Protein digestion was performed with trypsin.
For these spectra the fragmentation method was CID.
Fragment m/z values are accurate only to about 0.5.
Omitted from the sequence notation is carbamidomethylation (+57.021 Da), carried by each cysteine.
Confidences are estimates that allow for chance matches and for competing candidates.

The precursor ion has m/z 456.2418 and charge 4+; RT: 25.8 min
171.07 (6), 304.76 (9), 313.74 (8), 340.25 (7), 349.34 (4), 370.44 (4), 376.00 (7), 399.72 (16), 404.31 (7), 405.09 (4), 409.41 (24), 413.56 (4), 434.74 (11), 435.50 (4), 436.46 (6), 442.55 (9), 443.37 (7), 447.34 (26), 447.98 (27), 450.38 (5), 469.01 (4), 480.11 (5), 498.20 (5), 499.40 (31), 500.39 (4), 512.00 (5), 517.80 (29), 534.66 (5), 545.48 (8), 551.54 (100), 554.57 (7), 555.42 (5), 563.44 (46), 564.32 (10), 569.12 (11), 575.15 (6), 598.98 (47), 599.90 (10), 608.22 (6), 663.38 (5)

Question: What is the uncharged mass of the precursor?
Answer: M = (m/z − 1.00728) × 4 = 1820.938 Da.

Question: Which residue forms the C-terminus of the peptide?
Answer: That is lysine (K).

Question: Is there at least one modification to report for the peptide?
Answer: No reportable modification.

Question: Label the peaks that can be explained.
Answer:
y4	545.48
y7 2+	434.74
y8 2+	499.40
y9 2+	563.44
y10 2+	598.98
y10 3+	399.72
y11 3+	442.55
y13 3+	517.80
y14 3+	551.54
b2	171.07
b5	498.20
b6 2+	313.74
b6-H2O	608.22

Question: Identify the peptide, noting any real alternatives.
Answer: VATPEQAQEVHSELRK
Confidence: 99%